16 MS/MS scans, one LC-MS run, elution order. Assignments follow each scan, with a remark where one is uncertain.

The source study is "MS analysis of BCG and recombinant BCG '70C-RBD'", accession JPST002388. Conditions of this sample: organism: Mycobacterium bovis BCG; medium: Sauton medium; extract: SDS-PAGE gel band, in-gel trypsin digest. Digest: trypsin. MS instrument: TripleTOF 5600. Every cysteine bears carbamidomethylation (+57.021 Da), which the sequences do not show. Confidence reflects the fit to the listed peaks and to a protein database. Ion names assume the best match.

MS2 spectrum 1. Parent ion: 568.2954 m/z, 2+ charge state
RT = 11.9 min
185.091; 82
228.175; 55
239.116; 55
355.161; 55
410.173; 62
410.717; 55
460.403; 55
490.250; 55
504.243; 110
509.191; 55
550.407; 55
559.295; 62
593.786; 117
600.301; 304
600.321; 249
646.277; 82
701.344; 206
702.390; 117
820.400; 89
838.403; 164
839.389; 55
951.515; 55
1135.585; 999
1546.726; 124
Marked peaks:
ion	m/z
b2	185.091
precursor-H2O++	559.295
y5	600.301
y6	701.344
y7-H2O	820.400
y7	838.403
ID: SPLHTPEQAR, probability 90%
Theoretical neutral mass: 1134.5782 Da
Precursor mass error: -1.7 ppm
Matched intensity: 27%
Order not fixed by the main ion series: S1-P2, P6-R10

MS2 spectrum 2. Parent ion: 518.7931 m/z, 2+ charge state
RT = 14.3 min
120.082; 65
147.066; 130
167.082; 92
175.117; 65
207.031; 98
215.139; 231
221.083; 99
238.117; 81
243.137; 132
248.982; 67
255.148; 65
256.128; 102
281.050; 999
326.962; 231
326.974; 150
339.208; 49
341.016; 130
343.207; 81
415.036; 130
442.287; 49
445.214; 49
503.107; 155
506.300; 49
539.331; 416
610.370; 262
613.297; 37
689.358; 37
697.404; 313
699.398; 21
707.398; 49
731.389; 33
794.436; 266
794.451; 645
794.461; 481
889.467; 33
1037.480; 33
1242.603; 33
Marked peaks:
ion	m/z
y1	175.117
a2	215.139
PSA-H2O internal	238.117
b2	243.137
y2-NH3	255.148
PSA internal	256.128
y3	343.207
y5	539.331
y6	610.370
y7	697.404
y8	794.451
ID: LEPSAPVAPR, probability 99%
Theoretical neutral mass: 1035.5713 Da
Precursor mass error: +0.3 ppm
Matched intensity: 40%
Order not fixed by the main ion series: L1-E2, P6-V7, A8-P9

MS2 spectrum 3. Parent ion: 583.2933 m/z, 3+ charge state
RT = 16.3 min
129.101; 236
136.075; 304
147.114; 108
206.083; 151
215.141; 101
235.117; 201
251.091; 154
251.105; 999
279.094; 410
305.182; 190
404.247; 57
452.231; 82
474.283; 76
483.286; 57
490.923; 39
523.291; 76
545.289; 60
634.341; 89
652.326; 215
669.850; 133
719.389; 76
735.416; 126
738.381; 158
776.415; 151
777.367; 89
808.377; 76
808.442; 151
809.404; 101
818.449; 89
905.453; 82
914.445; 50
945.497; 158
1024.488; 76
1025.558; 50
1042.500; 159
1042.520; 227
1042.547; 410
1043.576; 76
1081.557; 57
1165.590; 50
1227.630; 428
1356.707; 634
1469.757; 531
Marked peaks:
ion	m/z
y1-H2O	129.101
imm Y	136.075
y1	147.114
PH internal	235.117
a2	251.105
b2	279.094
y3	305.182
y5	523.291
y6	652.326
y13-H2O++	669.850
y9	945.497
y10	1042.520
y12	1227.630
y13	1356.707
y14	1469.757
ID: DYLEGKPHGVEAFGTK, probability 99%
Theoretical neutral mass: 1746.8577 Da
Precursor mass error: +0.2 ppm
Matched intensity: 63%
Order not fixed by the main ion series: D1-Y2, G5-K6, H8-V10, A12-F13, G14-T15

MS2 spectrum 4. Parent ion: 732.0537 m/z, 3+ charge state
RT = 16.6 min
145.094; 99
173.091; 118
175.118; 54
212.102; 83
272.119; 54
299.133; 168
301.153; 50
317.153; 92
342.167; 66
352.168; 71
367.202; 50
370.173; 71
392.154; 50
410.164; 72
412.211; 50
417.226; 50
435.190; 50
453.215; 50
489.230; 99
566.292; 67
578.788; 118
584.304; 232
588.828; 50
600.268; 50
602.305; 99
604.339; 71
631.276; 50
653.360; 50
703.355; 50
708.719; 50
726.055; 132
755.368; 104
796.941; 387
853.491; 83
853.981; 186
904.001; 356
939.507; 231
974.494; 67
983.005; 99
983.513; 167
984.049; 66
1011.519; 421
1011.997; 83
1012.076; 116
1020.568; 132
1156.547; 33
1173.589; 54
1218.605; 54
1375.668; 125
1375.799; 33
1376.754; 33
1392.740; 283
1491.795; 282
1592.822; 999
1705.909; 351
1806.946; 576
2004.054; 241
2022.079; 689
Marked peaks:
ion	m/z
b2	173.091
y1	175.118
b3-H2O	212.102
b4-H2O	299.133
b5-H2O	370.173
b6	489.230
b7-H2O	584.304
y10++	588.828
b7	602.305
y5	604.339
y11++	653.360
b8	703.355
precursor-H2O+++	726.055
y16++	904.001
y17++	939.507
y18-NH3++	974.494
y18++	983.005
y18++ M+1	983.513
y19++	1011.519
y9	1020.568
y12	1392.740
y13	1491.795
y14	1592.822
y15	1705.909
y16	1806.946
y19-H2O	2004.054
y19	2022.079
ID: ATGSATITVSERPGVYTQTVR, probability 99%
Theoretical neutral mass: 2193.1390 Da
Precursor mass error: +0.1 ppm
Matched intensity: 71%
Order not fixed by the main ion series: A1-T2, P13-Y16, T17-V20

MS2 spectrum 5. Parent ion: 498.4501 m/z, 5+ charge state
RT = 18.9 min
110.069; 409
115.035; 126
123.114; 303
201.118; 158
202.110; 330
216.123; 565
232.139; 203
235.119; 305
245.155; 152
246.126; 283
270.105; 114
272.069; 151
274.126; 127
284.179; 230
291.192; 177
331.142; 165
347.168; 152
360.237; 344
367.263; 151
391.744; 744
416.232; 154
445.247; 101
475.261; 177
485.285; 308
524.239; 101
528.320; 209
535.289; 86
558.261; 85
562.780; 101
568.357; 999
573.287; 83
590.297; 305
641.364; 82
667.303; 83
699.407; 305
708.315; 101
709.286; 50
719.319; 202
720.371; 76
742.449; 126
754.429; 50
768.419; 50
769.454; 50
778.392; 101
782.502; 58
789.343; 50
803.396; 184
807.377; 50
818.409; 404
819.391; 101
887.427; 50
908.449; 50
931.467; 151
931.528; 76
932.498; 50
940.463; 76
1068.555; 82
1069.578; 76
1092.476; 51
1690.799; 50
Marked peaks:
ion	m/z
imm H	110.069
y3	360.237
y4	475.261
y5	590.297
y6	719.319
y7	818.409
y8	931.467
y9	1068.555
ID: IQCLGEPHATDVVHLVEDDGRK, probability 90%
Theoretical neutral mass: 2487.2176 Da
Precursor mass error: -1.4 ppm
Matched intensity: 19%
Order not fixed by the main ion series: I1-V13, G20-K22

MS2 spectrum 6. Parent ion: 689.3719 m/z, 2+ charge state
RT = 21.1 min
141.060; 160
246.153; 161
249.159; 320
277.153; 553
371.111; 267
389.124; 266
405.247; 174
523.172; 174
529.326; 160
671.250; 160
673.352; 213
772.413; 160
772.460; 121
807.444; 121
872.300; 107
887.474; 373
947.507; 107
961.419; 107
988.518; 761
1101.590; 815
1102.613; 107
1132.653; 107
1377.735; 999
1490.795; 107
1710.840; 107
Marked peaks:
ion	m/z
y2	246.153
a2	249.159
b2	277.153
y6	673.352
y8	887.474
y9	988.518
y10	1101.590
precursor	1377.735
ID: YLLTDVQLADAR, probability 90%
Theoretical neutral mass: 1376.7300 Da
Precursor mass error: -0.5 ppm
Matched intensity: 63%
Order not fixed by the main ion series: Y1-L2, D5-V6, Q7-D10, A11-R12

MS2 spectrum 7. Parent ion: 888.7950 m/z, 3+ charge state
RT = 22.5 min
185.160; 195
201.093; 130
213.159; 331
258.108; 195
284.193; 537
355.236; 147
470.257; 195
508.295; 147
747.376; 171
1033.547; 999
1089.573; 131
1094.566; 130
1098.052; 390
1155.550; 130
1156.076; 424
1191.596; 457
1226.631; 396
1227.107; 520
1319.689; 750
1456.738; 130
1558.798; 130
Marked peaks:
ion	m/z
b2	213.159
EQ internal	258.108
b3	284.193
b4	355.236
b5	470.257
y4	508.295
y19++	1033.547
y20++	1098.052
y21++	1155.550
y23++	1226.631
y13	1456.738
ID: VLAADEPLSLQAHPSAEQAVEGYLR, probability 90%
Theoretical neutral mass: 2663.3555 Da
Precursor mass error: +2.9 ppm
Matched intensity: 54%
Order not fixed by the main ion series: V1-L2, P7-A12, H13-E21, G22-R25

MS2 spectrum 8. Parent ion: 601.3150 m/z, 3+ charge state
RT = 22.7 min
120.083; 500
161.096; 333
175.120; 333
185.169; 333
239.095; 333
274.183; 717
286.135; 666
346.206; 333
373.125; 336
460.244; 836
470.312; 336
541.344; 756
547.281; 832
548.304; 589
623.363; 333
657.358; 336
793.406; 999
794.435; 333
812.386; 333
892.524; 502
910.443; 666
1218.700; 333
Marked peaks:
ion	m/z
imm F	120.083
y1	175.120
y2	274.183
VDA internal	286.135
VVF internal	346.206
y4	460.244
y5	547.281
y7	793.406
b9	910.443
ID: LVDAADPEVVFVSGEVR, probability 90%
Theoretical neutral mass: 1800.9258 Da
Precursor mass error: -1.4 ppm
Matched intensity: 53%
Order not fixed by the main ion series: L1-V9, F11-V12, G14-E15

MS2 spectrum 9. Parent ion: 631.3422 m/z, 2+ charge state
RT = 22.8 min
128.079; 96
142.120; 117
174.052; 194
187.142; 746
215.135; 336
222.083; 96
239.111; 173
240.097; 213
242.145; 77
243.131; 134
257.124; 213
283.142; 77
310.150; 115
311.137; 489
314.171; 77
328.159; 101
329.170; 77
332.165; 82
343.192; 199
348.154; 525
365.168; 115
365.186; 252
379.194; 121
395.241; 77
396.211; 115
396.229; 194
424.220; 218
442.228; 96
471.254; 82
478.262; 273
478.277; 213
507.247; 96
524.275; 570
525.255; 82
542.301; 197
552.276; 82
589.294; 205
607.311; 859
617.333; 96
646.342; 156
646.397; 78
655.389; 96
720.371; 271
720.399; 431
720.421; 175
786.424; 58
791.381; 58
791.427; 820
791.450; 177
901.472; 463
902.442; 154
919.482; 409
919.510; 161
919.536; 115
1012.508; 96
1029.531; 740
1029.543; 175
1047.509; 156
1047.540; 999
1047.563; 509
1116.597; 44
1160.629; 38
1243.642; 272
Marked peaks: none made
ID: not identified

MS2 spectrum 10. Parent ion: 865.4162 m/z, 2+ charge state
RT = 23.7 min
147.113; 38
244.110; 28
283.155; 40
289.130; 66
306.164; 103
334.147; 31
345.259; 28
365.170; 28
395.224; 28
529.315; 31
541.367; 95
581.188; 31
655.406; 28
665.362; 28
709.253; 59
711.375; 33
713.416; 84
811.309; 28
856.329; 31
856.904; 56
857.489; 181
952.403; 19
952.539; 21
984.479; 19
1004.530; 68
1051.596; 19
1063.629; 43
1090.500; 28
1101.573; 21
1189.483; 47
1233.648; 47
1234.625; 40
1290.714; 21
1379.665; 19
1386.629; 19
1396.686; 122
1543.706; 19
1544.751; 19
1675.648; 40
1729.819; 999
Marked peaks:
ion	m/z
y1	147.113
a2	306.164
y5	541.367
b5-NH3	709.253
y7	713.416
b6-NH3	856.329
precursor-NH3++	856.904
y9	857.489
y10	1004.530
y11-NH3	1101.573
y13-NH3	1379.665
y13	1396.686
precursor	1729.819
ID: WFYDNFGSGDPVVVK, probability 90%
Theoretical neutral mass: 1728.8148 Da
Precursor mass error: +1.8 ppm
Matched intensity: 69%
Order not fixed by the main ion series: W1-F2, Y3-N5, G7-S8, G9-D10, P11-V14

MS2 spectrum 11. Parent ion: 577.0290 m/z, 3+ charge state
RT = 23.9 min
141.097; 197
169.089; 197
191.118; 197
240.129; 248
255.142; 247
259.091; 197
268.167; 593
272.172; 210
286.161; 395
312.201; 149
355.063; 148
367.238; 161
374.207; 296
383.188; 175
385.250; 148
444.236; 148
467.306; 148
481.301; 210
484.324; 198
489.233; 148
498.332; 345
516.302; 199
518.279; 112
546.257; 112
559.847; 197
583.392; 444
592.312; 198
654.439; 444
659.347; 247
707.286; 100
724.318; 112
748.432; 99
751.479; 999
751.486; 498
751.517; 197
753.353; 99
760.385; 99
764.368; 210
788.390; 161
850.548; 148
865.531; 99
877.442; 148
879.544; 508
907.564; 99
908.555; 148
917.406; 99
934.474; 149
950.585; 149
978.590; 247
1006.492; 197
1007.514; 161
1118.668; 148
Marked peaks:
ion	m/z
y2-NH3	255.142
b3-H2O	268.167
y2	272.172
PAVV internal	367.238
y3	385.250
y4-NH3	467.306
y4	484.324
b5	498.332
y12++	559.847
y5	583.392
y6	654.439
y7	751.486
b9	850.548
y9	879.544
b10	907.564
y10	950.585
b11	978.590
y12	1118.668
ID: LTALVLPAAGAPAVVLPR, probability 99%
Theoretical neutral mass: 1728.0662 Da
Precursor mass error: -0.6 ppm
Matched intensity: 43%
Order not fixed by the main ion series: L1-V5, P7-A8, P17-R18

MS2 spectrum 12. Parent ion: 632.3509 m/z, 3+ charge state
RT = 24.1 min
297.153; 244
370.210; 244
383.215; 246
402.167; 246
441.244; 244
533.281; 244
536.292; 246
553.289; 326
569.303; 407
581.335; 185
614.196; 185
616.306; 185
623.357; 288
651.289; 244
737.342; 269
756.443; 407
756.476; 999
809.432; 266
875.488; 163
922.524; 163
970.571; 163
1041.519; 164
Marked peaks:
ion	m/z
b4	370.210
b5	441.244
b7	569.303
y7	756.476
y18-NH3++	875.488
y9	970.571
ID: QAAVAAGIGWDVPALTINK, probability 90%
Theoretical neutral mass: 1894.0312 Da
Precursor mass error: -0.2 ppm
Matched intensity: 36%
Order not fixed by the main ion series: Q1-V4, A6-G7, I8-W10, D11-V12, P13-K19

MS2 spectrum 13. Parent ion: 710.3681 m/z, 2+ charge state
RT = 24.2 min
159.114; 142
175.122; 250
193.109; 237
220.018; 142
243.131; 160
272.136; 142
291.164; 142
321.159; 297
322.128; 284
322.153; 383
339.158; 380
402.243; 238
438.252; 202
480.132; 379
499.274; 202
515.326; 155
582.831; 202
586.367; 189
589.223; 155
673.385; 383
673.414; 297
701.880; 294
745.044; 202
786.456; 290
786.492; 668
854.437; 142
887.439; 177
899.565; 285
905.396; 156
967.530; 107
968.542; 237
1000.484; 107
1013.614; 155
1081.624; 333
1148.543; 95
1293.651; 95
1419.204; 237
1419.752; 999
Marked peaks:
ion	m/z
y1	175.122
y2-NH3	272.136
y3	402.243
y4	515.326
y5	586.367
y7	786.492
y8	899.565
b9	905.396
b10-H2O	1000.484
y9	1013.614
ID: SGDM(+15.99)NLLSALINR, probability 99%
Theoretical neutral mass: 1418.7188 Da
Precursor mass error: +2.0 ppm
Matched intensity: 25%
Order not fixed by the main ion series: S1-M4, L7-S8, I11-N12

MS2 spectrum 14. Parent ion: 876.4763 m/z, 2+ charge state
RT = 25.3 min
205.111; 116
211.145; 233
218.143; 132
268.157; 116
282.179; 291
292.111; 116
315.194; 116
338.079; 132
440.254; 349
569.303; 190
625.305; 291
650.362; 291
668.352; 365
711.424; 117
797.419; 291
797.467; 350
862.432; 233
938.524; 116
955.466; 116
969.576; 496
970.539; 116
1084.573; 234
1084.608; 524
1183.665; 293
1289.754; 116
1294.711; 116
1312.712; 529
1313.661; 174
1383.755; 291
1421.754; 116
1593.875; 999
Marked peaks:
ion	m/z
PL internal	211.145
b5	440.254
b6	569.303
b7-H2O	650.362
b7	668.352
b9-H2O	862.432
y9	969.576
y10	1084.573
y11	1183.665
y12-H2O	1294.711
y12	1312.712
y13	1383.755
b14	1421.754
y15	1593.875
ID: SAPLAEVDPDIAELLAK, probability 90%
Theoretical neutral mass: 1750.9353 Da
Precursor mass error: +1.6 ppm
Matched intensity: 59%
Order not fixed by the main ion series: S1-A2, P3-L4, P9-L14, L15-K17

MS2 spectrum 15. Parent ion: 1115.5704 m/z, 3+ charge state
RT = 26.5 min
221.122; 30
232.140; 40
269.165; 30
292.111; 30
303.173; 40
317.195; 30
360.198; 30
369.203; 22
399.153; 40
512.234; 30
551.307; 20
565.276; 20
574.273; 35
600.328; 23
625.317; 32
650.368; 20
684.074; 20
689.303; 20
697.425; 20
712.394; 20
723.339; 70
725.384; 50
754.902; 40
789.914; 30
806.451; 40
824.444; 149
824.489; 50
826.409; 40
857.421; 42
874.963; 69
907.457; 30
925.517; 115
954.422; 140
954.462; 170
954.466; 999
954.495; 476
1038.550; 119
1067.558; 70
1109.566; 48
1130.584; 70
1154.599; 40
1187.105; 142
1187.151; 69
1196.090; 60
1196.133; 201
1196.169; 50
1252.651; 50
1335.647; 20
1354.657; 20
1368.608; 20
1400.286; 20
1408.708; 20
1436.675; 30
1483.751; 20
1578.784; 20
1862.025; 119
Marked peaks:
ion	m/z
y2	232.140
y3	303.173
y4	360.198
PADD internal	399.153
b8	725.384
b9-H2O	806.451
b9	824.444
y9	857.421
b10	925.517
y10	954.466
y11	1067.558
precursor-H2O+++	1109.566
y12	1154.599
b15	1408.708
b17	1578.784
b20	1862.025
ID: GLPGDTALVTGPEAEVAAVIDVDSLPPADDVGAGR, probability 90%
Theoretical neutral mass: 3343.6783 Da
Precursor mass error: +3.3 ppm
Matched intensity: 44%
Order not fixed by the main ion series: G1-L8, G11-E15, V16-A17, A18-I20, D21-D23, P27-V31, G34-R35

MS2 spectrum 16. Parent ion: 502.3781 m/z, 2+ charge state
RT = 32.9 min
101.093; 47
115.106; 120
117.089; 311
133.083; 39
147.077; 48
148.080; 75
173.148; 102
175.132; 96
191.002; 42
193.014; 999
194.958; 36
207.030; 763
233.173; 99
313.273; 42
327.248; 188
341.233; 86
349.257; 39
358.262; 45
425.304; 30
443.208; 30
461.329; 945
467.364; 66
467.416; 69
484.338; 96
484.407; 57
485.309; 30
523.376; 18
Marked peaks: none made
ID: unassigned